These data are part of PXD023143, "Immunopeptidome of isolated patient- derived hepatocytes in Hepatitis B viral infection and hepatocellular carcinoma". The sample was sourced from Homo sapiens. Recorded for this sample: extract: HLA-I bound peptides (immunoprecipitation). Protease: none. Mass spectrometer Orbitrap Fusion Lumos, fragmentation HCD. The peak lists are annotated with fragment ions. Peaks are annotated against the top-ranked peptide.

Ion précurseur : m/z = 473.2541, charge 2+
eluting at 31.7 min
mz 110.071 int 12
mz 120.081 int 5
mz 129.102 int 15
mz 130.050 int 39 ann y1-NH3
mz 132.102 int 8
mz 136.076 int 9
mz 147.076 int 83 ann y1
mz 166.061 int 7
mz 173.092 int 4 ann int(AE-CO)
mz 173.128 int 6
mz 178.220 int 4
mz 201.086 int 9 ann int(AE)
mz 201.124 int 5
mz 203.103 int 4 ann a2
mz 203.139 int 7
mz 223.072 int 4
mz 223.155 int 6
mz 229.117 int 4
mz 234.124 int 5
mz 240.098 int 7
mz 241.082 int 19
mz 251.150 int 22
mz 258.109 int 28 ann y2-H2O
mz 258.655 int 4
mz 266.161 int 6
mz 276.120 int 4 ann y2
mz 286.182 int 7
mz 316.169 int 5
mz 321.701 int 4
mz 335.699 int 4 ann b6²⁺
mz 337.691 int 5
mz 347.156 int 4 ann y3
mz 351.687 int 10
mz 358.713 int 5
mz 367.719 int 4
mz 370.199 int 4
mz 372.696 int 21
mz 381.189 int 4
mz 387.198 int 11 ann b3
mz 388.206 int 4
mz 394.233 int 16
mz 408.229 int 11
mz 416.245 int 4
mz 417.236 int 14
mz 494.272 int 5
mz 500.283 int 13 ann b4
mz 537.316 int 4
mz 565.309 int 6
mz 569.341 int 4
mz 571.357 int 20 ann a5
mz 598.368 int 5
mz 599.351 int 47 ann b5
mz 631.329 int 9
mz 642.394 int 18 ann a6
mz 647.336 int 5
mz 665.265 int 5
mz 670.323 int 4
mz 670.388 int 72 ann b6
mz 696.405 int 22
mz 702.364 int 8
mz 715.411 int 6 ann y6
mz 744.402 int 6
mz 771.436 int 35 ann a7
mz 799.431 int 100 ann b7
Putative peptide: TERLVAEQ
Confidence in the match: firm, 99%
Modifications: none | Calculated monoisotopic mass: 944.4927 Da | Mass error: +1.0 ppm | Species: Homo sapiens | Neutral mass: 944.494 Da